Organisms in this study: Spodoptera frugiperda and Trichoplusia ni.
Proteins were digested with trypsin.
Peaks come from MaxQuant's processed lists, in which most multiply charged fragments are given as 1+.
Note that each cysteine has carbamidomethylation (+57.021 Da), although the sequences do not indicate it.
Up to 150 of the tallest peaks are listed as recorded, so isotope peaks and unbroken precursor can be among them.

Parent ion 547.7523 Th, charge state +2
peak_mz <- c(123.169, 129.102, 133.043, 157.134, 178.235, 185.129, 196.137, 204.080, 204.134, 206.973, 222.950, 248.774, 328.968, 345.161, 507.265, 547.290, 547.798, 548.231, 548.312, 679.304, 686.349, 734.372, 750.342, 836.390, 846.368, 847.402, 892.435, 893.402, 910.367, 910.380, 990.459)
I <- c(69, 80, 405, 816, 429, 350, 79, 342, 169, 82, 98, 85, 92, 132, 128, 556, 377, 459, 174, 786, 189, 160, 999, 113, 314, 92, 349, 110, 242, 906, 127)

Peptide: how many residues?
It has 11 residues.

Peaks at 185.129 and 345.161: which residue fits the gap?
Peak-to-peak difference 160.032; matches cysteine (C) with carbamidomethylation, residue mass 160.031.

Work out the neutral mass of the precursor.
It comes to 1093.490 Da, via (m/z − 1.00728) × 2.

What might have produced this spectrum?
ALCAGDM(+15.99)GVGK, probability 99%

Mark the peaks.
  129.102 y1-H2O+
  133.043 C(cam) immonium
  157.134 a2+
  185.129 b2+
  204.134 y2+
  345.161 b3+
  507.265 y5+
  679.304 y7+
  686.349 y8-CH4SO+
  750.342 y8+
  910.380 y9+

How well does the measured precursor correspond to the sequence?
Error +0.4 ppm vs. calculated m/z 547.7521.

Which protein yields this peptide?
peptidylprolyl isomerase (LOC118269677, A0A9R0F5N1, Spodoptera frugiperda), residues 46 to 56 (other genes whose proteins hold it: 2).